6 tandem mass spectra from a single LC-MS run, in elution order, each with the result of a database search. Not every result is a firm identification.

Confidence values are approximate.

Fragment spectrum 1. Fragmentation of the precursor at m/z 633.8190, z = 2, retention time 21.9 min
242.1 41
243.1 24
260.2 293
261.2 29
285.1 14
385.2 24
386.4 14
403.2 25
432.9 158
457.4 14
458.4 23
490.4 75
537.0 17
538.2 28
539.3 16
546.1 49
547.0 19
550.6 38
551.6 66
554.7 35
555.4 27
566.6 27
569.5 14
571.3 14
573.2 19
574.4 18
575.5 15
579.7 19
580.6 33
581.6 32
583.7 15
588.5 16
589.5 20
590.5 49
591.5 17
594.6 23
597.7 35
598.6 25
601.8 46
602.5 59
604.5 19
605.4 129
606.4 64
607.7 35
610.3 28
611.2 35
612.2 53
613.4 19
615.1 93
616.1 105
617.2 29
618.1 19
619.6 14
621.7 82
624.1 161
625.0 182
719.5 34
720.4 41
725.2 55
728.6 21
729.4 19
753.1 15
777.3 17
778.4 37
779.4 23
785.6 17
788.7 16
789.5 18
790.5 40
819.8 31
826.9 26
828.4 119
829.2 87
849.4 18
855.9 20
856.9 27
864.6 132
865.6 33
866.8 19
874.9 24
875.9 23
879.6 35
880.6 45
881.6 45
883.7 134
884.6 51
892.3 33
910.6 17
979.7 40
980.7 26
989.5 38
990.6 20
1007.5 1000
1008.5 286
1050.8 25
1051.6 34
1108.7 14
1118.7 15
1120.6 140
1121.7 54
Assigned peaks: y7 (864.6), y7++ (432.9), y8++ +N(+0.98) (490.4), y10++ +TE (605.4), b4 (403.2), b9 (1007.5), b10 +I (1120.6), y6-NH3 (790.5), b4-H2O (385.2), b9-H2O (989.5), a3 or y2 (260.2), p-H2O++ (625.0), y7 13C (865.6), b9 13C (1008.5), b10 13C (1121.7)
Proposed peptide: GTEN(+0.98)GRIYDIK
How sure: confident
Modified residues: deamidation on N4; Calculated monoisotopic mass: 1265.6252 Da; Bonds covered: 5 of 10; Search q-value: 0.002

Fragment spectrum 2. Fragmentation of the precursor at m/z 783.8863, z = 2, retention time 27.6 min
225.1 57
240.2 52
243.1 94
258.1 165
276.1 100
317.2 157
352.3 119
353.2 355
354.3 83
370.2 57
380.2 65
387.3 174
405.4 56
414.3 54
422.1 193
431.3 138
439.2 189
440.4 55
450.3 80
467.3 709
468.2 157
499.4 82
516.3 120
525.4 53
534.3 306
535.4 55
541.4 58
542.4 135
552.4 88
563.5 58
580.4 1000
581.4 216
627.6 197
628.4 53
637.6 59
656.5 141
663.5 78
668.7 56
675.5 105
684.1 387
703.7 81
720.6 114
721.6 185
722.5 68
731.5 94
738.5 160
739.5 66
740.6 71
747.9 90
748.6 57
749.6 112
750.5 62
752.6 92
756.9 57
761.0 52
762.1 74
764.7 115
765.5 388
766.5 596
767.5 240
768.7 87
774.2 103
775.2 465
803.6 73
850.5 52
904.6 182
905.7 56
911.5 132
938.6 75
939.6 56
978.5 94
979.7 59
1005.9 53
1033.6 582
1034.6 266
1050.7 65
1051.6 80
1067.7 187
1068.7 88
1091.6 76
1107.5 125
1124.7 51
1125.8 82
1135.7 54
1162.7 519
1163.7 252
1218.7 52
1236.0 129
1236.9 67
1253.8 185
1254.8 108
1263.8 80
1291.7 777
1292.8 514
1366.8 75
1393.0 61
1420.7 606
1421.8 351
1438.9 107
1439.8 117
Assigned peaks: y2 +Q(+0.98)K (276.1), y3 +E (405.4), y4 +E (534.3), y5 +E (663.5), y7 +FT (911.5), y8 +R (1067.7), y10 +GE (1253.8), y10++ (627.6), y11 +I (1366.8), y11++ (684.1), y12++ +L (740.6), b6 (656.5), b7 +F (803.6), b8 +T (904.6), b9 +E (1033.6), b10 +E (1162.7), b11 +E (1291.7), b12 +Q(+0.98) (1420.7), y3-H2O (387.3), y4-H2O (516.3), p-H2O++ (775.2), y4 13C (535.4), b8 13C (905.7), b9 13C (1034.6), y8 13C (1068.7), b10 13C (1163.7), y10 13C (1254.8), b11 13C (1292.8), b12 13C (1421.8)
Proposed peptide: SLIGERFTEEEQ(+0.98)K
How sure: confident
Modified residues: deamidation on Q12; Calculated monoisotopic mass: 1565.7573 Da; Bonds covered: 11 of 12; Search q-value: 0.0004

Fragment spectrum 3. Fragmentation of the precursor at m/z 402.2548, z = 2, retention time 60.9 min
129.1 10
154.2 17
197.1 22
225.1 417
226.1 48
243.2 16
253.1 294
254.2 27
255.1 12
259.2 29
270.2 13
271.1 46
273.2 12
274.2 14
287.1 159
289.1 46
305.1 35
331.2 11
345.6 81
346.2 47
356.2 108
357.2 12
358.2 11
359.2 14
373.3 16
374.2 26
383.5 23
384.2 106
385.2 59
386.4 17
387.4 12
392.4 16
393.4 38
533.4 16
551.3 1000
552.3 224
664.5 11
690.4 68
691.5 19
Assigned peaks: none made
Proposed peptide: no reliable match

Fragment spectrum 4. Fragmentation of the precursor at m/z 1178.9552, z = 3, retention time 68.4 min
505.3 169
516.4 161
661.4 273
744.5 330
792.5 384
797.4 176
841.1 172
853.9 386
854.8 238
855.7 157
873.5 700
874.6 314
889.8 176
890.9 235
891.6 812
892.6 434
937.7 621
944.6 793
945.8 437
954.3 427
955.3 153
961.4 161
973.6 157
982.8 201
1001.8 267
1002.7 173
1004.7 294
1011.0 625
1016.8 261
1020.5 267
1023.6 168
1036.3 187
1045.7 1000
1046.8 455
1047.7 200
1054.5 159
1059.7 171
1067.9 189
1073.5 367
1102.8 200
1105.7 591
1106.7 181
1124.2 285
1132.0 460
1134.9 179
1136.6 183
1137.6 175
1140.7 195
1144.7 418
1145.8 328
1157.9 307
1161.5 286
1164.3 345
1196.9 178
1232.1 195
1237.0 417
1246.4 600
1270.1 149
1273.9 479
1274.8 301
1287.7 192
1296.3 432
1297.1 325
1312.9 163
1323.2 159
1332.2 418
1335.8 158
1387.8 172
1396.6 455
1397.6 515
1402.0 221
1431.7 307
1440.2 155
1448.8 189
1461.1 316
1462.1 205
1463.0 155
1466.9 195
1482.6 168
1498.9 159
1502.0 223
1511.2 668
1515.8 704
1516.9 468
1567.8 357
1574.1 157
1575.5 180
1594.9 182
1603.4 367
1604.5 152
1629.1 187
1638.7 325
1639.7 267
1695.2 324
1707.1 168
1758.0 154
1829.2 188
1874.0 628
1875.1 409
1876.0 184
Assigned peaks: y5 (516.4), y7 +EV (744.5), y8 +E (873.5), y9 +A (944.6), y10 +T (1045.7), y11 +V (1144.7), y12 +E (1273.9), y13 +Q (1402.0), y14 +N (1515.8), y15 +L (1629.1), y16 +E (1758.0), y28++ (1482.6), b17 (1707.1), b17++ (853.9), b18++ +A (889.8), b19++ +E (954.3), b20++ +L (1011.0), b22++ +NQ (1132.0), b25++ +EVT (1296.3), b27++ +AE (1396.6), b28++ +E (1461.1), b30++ +VN (1567.8), b32++ +AA (1638.7), b33++ +L (1695.2), y14-NH3 (1498.9), b20-H2O++ (1001.8), y8 13C (874.6), y10 13C (1046.8), y11 13C (1145.8), y12 13C (1274.8), y14 13C (1516.9)
Proposed peptide: GGAMRVPTPNVSLVDLVAELNQEVTAEEVNAALK
How sure: confident
Modified residues: none; Calculated monoisotopic mass: 3533.8399 Da; Bonds covered: 17 of 33; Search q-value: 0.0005; Peptide ends: one end was not made by the enzyme

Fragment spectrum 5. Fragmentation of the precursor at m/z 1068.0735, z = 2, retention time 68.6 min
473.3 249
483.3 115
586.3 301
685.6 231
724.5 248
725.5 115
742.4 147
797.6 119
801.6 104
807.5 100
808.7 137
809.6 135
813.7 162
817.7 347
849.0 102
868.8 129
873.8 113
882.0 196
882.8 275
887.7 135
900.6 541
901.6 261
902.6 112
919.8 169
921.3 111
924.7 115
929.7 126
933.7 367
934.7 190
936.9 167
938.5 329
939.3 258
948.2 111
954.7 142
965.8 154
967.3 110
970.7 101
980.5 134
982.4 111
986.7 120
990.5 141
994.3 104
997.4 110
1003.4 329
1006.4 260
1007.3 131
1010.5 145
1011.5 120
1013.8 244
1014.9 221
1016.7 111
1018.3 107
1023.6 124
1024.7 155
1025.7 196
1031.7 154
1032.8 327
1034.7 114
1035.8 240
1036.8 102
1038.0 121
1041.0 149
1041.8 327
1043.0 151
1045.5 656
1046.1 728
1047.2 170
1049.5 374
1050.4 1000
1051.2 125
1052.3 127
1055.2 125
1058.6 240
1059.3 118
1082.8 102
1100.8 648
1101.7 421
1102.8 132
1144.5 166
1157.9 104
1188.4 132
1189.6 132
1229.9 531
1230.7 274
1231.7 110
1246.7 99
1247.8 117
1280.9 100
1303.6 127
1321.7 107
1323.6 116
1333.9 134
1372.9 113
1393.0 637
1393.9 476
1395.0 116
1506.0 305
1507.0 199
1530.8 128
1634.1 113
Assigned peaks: y5 (586.3), y6 +V (685.6), y7 +Q (813.7), y8 +S (900.6), y9 +L (1013.8), y10 +S (1100.8), y11 +E (1229.9), y12 +Y (1393.0), y13 +L (1506.0), y14 +Q (1634.1), y14++ (817.7), y17++ +ELE (1003.4), b6 (742.4), b8 +YE (1034.7), b11 +SLS (1321.7), b4-H2O (483.3), b6-H2O (724.5), b11-H2O (1303.6), b13-H2O (1530.8), y4 or a4 (473.3), y16++ or b16++ (938.5), p-H2O++ (1058.6), y8 13C (901.6), y10 13C (1101.7), y11 13C (1230.7), y12 13C (1393.9), y13 13C (1507.0)
Proposed peptide: EELEQLYESLSQVLGRLK selected as M+1
How sure: confident
Modified residues: none; Calculated monoisotopic mass: 2133.1317 Da; Bonds covered: 11 of 17; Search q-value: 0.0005

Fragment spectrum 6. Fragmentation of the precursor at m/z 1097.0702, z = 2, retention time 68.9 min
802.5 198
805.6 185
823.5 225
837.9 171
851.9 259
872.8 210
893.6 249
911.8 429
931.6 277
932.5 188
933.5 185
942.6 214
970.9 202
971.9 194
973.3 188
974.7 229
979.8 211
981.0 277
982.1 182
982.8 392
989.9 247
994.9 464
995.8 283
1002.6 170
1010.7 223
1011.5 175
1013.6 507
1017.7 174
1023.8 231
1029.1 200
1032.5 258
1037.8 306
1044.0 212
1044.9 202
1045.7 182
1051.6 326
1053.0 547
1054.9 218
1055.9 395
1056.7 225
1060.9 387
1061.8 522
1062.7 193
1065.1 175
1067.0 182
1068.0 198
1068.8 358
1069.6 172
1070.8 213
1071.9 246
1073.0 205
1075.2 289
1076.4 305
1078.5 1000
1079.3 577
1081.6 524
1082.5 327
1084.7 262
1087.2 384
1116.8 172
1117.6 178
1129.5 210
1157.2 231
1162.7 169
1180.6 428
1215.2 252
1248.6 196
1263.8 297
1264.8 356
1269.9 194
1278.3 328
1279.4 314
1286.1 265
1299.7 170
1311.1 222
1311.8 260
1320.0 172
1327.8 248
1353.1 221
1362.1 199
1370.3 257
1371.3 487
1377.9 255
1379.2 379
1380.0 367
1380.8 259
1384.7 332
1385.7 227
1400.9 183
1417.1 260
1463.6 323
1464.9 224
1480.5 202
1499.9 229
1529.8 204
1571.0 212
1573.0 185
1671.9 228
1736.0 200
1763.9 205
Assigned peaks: y7 (823.5), y9 +DI (1051.6), y10 +E (1180.6), y11 +F (1327.8), y13 +DQ (1571.0), y14 +T (1671.9), y16++ +LV (942.6), b9 (1013.6), b13 (1499.9), b15 +YT (1763.9)
Proposed peptide: (+26.02)-IAVLVTDQFEDIEYTSPVK
How sure: doubtful

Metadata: Sample organism: Bacillus subtilis subsp. subtilis str. 168. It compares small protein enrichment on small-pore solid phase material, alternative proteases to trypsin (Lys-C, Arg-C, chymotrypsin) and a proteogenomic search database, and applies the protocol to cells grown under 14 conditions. Sample details: strain: 168 trp+; material: cells (intracellular proteins); extract: Lys-C digest; method: LTQ Orbitrap Elite, CID. Cleavage enzyme: trypsin. Spectra were acquired by CID fragmentation. MS2 resolution: low (0.5 m/z tolerance).